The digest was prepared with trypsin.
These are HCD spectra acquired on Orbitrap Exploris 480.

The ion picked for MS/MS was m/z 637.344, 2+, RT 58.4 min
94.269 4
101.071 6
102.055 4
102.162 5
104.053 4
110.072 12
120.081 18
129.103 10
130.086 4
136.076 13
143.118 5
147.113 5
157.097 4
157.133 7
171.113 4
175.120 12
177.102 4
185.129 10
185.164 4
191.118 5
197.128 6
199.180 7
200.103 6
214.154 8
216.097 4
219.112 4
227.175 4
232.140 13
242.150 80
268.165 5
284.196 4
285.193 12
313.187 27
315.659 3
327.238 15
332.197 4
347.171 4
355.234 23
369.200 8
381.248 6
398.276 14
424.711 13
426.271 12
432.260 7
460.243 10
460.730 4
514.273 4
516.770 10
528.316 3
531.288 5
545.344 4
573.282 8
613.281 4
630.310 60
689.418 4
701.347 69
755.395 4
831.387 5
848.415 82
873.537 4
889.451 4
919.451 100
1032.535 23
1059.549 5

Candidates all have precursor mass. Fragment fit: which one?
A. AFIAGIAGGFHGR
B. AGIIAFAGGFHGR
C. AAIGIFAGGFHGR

Best fit: B

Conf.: 0.99
Matched peaks: 101.071 (a2), 110.072 (imm H), 120.081 (imm F), 143.118 (internal GI-CO), 157.133 (internal IA-CO), 171.113 (internal GI), 175.120 (y1), 185.129 (internal IA), 191.118 (internal AF-CO), 199.180 (internal II-CO), 214.154 (a3), 219.112 (internal AF), 227.175 (internal II), 232.140 (y2), 242.150 (b3), 284.196 (internal GII), 315.659 (y6++), 327.238 (a4), 332.197 (internal IAF), 347.171 (internal AFAG), 355.234 (b4), 369.200 (y3), 398.276 (a5), 424.711 (y8++), 426.271 (b5), 516.770 (y10++), 573.282 (y5), 613.281 (y6-NH3), 630.310 (y6), 701.347 (y7), 831.387 (y8-NH3), 848.415 (y8), 919.451 (y9), 1032.535 (y10)